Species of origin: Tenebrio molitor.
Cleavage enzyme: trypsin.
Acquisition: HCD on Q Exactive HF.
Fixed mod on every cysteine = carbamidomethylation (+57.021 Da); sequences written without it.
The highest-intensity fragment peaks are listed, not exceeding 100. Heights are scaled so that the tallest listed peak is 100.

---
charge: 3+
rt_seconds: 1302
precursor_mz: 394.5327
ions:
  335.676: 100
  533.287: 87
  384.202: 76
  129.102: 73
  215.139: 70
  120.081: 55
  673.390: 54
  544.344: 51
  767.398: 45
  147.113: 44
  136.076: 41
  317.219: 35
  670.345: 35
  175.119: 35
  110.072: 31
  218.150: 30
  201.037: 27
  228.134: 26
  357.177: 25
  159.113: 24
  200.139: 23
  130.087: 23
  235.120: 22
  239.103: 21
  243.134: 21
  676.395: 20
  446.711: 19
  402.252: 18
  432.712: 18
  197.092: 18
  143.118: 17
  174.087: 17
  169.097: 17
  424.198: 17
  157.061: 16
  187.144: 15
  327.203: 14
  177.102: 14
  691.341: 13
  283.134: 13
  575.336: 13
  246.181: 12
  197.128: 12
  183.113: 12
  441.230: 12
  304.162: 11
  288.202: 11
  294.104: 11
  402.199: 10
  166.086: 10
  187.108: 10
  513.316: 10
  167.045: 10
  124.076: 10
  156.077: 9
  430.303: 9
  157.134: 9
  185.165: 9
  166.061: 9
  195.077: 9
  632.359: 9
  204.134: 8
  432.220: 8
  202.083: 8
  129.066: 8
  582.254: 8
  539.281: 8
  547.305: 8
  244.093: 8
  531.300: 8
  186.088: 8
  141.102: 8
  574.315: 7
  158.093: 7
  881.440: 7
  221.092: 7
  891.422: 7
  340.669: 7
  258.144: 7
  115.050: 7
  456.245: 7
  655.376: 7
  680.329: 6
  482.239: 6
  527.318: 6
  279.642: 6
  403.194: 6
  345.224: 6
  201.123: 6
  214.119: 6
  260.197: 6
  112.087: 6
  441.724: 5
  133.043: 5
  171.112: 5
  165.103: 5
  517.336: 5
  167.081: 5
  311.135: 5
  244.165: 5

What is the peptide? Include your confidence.
NSVNPHMNIR (confident, 99%)

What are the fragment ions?
- immonium H, 110.072
- immonium R-NH3, 112.087
- y1-NH3, 158.093
- a2, 174.087
- y1, 175.119
- b2, 202.083
- y2, 288.202
- y5^2, 335.676
- y6^2, 384.202
- y7-NH3^2, 432.712
- y4, 533.287
- y5, 670.345
- y6, 767.398
- y7, 881.440

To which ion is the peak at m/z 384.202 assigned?
The peak at m/z 384.202 is the ion y6^2, which here means the last 6 residues (PHMNIR), charge 2+.

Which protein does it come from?
Apolipophorin (GEV33_014302, A0A8J6LD42), residues 1190 to 1199.

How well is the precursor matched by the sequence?
The computed m/z is 394.5330; the error is therefore -0.7 ppm.